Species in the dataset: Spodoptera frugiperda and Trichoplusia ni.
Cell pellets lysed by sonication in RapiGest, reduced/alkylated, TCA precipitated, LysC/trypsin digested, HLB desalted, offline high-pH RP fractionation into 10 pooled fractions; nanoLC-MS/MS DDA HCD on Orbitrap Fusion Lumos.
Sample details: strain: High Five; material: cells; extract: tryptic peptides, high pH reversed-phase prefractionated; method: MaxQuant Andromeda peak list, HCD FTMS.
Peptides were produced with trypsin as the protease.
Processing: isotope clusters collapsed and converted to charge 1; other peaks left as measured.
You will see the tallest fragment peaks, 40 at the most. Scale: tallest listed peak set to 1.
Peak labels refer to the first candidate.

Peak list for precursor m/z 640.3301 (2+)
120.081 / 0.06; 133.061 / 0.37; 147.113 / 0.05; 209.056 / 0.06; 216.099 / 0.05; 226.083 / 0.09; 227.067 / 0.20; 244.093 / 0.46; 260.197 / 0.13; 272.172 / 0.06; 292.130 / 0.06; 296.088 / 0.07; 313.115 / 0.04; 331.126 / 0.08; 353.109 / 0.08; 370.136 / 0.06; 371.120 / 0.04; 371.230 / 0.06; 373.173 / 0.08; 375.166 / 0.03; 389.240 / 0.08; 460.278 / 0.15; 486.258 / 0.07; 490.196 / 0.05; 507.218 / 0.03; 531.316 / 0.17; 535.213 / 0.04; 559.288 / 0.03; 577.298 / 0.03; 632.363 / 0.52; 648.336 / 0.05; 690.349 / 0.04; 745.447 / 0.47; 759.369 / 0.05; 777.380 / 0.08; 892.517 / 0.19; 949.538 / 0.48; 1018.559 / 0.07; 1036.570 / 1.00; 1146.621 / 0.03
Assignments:
  147.113 y1
  260.197 y2
  389.240 y3
  460.278 y4
  531.316 y5
  632.363 y6
  745.447 y7
  892.517 y8
  949.538 y9
  1036.570 y10
  244.093 b2
  331.126 b3
  535.213 b5
  371.230 y3-H2O
  1018.559 y10-H2O
  1146.621 y11-H2O
  226.083 b2-H2O
  227.067 b2-NH3
  313.115 b3-H2O
  370.136 b4-H2O
  371.120 b4-NH3
  216.099 a2
  507.218 a5
  292.130 internal SGF
  373.173 internal TAAE
  120.081 immonium F
Leading candidate: DQSGFITAAELK
Posterior probability: 99%
Formula: C56H90N14O20
Theoretical neutral mass: 1278.6456 Da
Mass error: +0.1 ppm
Matched intensity: 81%
Bonds covered: 10 of 11
Protein: Peflin isoform X1 (LOC113504495, A0A7E5WR39)
Residues: 195-206
Order taken from the database: D1-Q2